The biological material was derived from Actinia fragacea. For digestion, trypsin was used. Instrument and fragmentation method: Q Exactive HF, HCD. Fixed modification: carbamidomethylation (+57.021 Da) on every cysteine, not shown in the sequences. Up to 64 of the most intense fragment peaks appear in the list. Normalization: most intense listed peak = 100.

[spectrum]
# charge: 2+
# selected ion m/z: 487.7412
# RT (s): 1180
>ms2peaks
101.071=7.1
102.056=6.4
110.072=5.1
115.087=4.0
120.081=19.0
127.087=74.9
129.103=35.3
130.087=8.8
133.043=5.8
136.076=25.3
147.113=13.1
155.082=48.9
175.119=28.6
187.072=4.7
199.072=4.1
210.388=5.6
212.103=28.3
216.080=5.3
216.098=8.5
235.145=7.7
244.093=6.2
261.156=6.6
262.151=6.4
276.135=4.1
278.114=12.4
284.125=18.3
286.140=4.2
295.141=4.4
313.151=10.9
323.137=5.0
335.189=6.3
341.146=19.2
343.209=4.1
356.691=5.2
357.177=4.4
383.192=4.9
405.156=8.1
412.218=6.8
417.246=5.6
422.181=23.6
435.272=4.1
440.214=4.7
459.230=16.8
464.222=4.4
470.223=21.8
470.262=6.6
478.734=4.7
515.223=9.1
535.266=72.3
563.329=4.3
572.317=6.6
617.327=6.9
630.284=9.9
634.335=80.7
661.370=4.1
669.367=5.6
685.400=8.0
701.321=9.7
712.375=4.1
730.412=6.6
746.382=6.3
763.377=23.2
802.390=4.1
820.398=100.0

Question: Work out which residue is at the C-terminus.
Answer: Residue: arginine (R).

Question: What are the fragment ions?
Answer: 175.119 [y1+] | 262.151 [y2+] | 422.181 [y3+] | 535.266 [y4+] | 634.335 [y5+] | 763.377 [y6+] | 820.398 [y7+] | 459.230 [y8++] | 155.082 [b2+] | 212.103 [b3+] | 341.146 [b4+] | 440.214 [b5+] | 405.156 [y3-NH3+] | 802.390 [y7-H2O+] | 323.137 [b4-H2O+] | 127.087 [a2+] | 313.151 [a4+] | 412.218 [a5+] | 478.734 [p-H2O++] | 187.072 [int GE] | 284.125 [int PGE] | 286.140 [int GEV] | 383.192 [int PGEV] | 102.056 [immonium E] | 133.043 [immonium C(cam)]

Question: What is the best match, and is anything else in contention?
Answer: GPGEVLCSR
Match confidence: 99%

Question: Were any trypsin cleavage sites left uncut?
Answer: None present.